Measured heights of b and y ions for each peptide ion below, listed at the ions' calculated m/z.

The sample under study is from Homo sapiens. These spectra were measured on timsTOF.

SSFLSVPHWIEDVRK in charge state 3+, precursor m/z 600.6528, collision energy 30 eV
303.214[438] y2
402.282[327] y3
473.261[999] y7++
541.791[529] y8++
590.317[699] y9++
639.851[712] y10++
646.352[679] y5
683.367[712] y11++
739.909[411] y12++
813.444[771] y13++
945.515[522] y7
1179.627[411] y9

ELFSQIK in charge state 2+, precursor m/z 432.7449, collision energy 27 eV
260.197[521] y2
388.255[170] y3
390.202[235] b3
475.287[897] y4
622.356[999] y5
718.377[115] b6
735.440[188] y6

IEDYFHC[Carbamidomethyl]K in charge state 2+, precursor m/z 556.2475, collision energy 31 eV
243.134[577] b2
307.143[552] y2
358.161[536] b3
444.202[804] y3
591.271[333] y4
754.334[682] y5
869.361[999] y6
998.404[422] y7

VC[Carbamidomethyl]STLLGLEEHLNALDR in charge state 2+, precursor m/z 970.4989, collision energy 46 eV
290.146[596] y2
347.138[453] b3
403.230[898] y3
448.186[999] b4
474.267[705] y4
561.270[839] b5
588.310[680] y5
674.354[327] b6
701.394[856] y6
731.376[546] b7
838.453[269] y7
967.496[546] y8
1096.538[655] y9
1209.622[403] y10
1239.604[243] b11
1266.644[437] y11
1379.728[235] y12
1680.891[227] y15

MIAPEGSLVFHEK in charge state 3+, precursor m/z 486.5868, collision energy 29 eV
245.132[196] b2
276.155[147] y2
316.169[165] b3
413.214[901] y3
413.222[327] b4
458.748[262] y8++
523.269[131] y9++
542.264[154] b5
560.283[336] y4
571.796[999] y10++
599.286[285] b6
607.314[314] y11++
659.351[276] y5
663.856[154] y12++
686.318[125] b7
772.435[162] y6
799.402[145] b8
859.467[105] y7
898.470[105] b9
916.489[516] y8
1045.531[523] y9
1045.539[182] b10
1142.584[85] y10

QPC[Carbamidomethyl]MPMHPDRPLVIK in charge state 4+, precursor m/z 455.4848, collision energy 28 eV
260.197[999] y2
386.149[599] b3
469.295[830] y8++
517.190[607] b4
537.825[830] y9++
603.345[930] y10++
651.871[546] y11++
725.503[438] y6
745.283[592] b6
780.368[277] b13++
797.407[546] y13++
840.530[815] y7
937.583[622] y8
1074.642[300] y9

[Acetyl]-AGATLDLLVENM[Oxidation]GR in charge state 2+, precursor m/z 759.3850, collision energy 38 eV
343.161[555] b4
456.245[560] b5
571.272[898] b6
684.356[999] b7
721.330[613] y6
797.440[739] b8
834.414[275] y7
1276.657[333] y11
1286.630[376] b12

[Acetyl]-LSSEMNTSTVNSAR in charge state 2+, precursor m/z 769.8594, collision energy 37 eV
243.134[343] b2
330.166[450] b3
333.188[348] y3
447.231[606] y4
459.209[352] b4
546.299[357] y5
590.249[196] b5
647.347[361] y6
704.292[366] b6
734.379[629] y7
805.340[999] b7
835.427[780] y8
949.470[477] y9
1080.510[259] y10
1206.531[152] b11
1209.553[205] y11
1296.585[500] y12
1383.617[223] y13

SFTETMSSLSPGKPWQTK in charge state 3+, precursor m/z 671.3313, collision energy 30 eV
336.155[653] b3
376.219[402] y3
465.198[336] b4
471.264[673] y8++
514.780[607] y9++
566.246[412] b5
571.322[381] y10++
614.838[587] y11++
658.354[542] y12++
659.351[607] y5
723.874[457] y13++
774.398[683] y14++
787.446[492] y6
838.919[999] y15++
844.468[708] y7
889.443[929] y16++
941.520[602] y8
984.434[638] b9
1028.552[361] y9
1071.466[497] b10
1228.668[432] y11
1315.700[286] y12

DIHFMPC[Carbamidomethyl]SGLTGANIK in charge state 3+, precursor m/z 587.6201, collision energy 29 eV
366.177[97] b3
445.277[74] y4
502.298[58] y5
513.246[151] b4
523.215[103] b9++
603.346[999] y6
644.286[163] b5
716.430[118] y7
741.339[105] b6
773.452[161] y8
860.484[105] y9
901.370[142] b7
1045.423[190] b9
1158.507[134] b10

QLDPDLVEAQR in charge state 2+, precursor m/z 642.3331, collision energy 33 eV
242.150[257] b2
357.177[284] b3
374.215[158] y3
503.257[197] y4
569.257[135] b5
602.326[233] y5
682.341[158] b6
715.410[390] y6
830.437[87] y7
910.452[80] b8
927.489[999] y8
1042.516[253] y9
1155.600[76] y10

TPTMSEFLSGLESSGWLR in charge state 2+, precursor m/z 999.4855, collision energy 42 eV
431.196[743] b4
531.304[393] y4
647.271[999] b6
705.368[475] y6
794.339[493] b7
834.410[362] y7
994.455[481] b9
1004.516[580] y9
1091.548[443] y10
1351.700[219] y12